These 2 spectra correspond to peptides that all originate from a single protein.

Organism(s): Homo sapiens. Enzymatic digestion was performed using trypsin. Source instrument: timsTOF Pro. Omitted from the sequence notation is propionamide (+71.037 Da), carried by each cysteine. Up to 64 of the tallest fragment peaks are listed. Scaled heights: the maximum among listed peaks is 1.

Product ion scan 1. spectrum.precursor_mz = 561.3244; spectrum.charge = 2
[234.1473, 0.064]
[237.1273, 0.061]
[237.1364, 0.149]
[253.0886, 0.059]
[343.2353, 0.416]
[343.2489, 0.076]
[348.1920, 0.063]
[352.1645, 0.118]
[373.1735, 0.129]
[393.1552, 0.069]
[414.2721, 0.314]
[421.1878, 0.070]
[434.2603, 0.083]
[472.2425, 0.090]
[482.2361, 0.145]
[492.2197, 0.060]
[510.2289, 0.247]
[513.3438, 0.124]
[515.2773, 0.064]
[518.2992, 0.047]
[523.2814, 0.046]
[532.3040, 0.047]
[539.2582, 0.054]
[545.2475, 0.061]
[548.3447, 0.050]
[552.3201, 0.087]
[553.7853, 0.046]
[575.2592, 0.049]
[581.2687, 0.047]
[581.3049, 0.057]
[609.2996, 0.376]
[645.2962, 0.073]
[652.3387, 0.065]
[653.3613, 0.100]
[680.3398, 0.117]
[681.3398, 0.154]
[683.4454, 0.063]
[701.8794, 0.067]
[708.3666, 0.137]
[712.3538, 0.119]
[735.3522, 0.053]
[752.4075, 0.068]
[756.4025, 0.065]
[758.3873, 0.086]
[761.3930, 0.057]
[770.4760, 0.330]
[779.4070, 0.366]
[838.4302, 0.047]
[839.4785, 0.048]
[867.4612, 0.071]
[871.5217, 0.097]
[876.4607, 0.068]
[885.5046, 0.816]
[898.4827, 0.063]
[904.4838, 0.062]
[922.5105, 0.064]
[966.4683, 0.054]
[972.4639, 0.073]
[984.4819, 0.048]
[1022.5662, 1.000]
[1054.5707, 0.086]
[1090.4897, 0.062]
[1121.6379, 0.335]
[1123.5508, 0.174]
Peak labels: 237.14: b2; 343.24: y3; 352.16: b3; 373.17: internal DSAV; 414.27: y4; 421.19: b4-18; 482.24: a5; 492.22: b5-18; 510.23: b5; 513.34: y5; 552.32: p-18^2; 581.30: a6; 609.30: b6; 683.45: y7; 708.37: b7; 761.39: b8-18; 770.48: y8; 779.41: b8; 876.46: b9; 885.50: y9; 1022.57: y10; 1121.64: p
Candidate peptides:
- VHDSAVVAPVK [99%]

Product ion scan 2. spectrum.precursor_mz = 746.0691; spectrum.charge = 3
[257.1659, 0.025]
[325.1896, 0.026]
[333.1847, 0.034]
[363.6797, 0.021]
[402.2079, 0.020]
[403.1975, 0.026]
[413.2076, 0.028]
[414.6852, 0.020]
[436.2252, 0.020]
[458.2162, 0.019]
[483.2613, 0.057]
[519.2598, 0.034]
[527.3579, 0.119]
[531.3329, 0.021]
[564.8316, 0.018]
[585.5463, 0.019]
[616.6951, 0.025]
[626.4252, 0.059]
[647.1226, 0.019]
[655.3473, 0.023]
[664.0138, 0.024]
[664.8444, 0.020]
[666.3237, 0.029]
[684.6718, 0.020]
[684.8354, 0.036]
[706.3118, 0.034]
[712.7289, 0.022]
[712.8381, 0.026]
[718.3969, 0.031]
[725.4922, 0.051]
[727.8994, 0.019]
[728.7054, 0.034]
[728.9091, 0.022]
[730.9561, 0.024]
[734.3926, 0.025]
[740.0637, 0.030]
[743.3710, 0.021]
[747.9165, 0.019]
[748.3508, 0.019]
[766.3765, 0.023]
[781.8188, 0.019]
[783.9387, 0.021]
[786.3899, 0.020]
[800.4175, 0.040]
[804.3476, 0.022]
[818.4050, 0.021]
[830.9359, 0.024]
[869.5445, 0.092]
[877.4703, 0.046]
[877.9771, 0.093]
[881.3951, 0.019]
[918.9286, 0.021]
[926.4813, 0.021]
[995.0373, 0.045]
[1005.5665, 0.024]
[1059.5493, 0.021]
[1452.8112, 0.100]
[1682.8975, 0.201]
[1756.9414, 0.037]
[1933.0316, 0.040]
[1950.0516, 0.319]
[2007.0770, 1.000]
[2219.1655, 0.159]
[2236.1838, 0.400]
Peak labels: 325.19: internal GPVA; 483.26: b5; 527.36: y5; 626.43: y6; 655.35: b7; 712.84: b14^2; 718.40: y14-17^2; 725.49: y7; 740.06: p-18^3; 766.38: b8-18; 869.54: y9; 877.47: y17^2; 877.98: y17^2 M+1; 995.04: y20-18^2; 1059.55: y21-17^2; 1452.81: y14; 1682.90: y16; 1933.03: y19-17; 1950.05: y19; 2007.08: y20; 2236.18: p
Candidate peptides:
- TQGPVATEPDKDQGSVVPGLLK [99%]

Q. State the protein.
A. Microtubule-associated protein 6 (MAP6, Q96JE9).

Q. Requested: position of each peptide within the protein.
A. TQGPVATEPDKDQGSVVPGLLK (451-472), VHDSAVVAPVK (693-703).

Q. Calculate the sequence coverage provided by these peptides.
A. Coverage 4% (33/813 residues).